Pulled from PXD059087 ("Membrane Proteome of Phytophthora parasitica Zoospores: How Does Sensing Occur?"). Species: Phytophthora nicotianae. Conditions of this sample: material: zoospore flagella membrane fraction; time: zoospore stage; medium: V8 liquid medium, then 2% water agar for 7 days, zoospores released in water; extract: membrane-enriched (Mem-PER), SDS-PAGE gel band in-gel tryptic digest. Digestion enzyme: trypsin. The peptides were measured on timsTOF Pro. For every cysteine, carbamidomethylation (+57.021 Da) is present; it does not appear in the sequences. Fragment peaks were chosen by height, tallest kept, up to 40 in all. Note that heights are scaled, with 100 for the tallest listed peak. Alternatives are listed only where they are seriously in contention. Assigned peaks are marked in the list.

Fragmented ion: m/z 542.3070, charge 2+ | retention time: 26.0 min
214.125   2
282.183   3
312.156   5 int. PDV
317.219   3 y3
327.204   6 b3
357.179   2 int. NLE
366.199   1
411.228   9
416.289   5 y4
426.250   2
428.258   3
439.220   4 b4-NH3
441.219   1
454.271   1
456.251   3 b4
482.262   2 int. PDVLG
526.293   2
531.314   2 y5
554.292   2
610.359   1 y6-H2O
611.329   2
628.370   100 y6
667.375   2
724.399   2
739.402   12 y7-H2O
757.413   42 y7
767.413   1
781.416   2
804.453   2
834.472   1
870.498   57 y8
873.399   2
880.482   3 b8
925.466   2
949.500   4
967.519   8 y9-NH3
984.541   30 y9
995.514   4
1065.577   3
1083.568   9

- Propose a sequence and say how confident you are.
  VNLEPDVLGK
Confidence: 99%
Close rivals: none in contention